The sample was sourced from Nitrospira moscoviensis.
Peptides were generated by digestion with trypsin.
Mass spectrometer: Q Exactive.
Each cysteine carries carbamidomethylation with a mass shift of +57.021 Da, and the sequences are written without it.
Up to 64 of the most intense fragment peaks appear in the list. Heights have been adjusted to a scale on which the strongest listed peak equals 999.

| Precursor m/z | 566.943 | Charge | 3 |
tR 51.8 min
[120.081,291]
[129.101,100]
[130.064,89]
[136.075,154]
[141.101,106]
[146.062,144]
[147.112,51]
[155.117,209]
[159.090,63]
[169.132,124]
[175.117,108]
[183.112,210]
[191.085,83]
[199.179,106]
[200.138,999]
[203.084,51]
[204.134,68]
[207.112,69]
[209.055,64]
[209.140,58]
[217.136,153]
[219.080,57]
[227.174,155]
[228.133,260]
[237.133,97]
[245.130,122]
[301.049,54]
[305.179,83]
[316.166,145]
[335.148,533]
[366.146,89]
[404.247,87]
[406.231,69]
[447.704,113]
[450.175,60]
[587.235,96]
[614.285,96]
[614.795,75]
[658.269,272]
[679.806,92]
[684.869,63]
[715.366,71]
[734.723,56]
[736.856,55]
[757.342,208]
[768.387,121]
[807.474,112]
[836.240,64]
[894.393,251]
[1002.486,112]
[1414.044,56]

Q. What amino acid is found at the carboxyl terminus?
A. Arginine, symbol R.

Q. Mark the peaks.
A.
136.075	imm(Y)
175.117	y1
199.179	int IL-28
200.138	a2
203.084	int MA
209.140	int VH-28
217.136	int LM-28
227.174	int IL
228.133	b2
237.133	int VH
245.130	int LM
316.166	int LMA
335.148	y2
447.704	y7(2+)
450.175	y3
587.235	y4
614.285	y10(2+)
658.269	y5
679.806	y11(2+)
757.342	y6
894.393	y7

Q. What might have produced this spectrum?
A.
1. NILMAYVHVAHDCR - 0.99
Likely interfering peptide: MSFTNFTTGK, charge 2, m/z 567.27; its peaks: y1 147.112, y2 204.134, b2 219.080, y3 305.179, b3 366.146, y7 768.387, y9 1002.486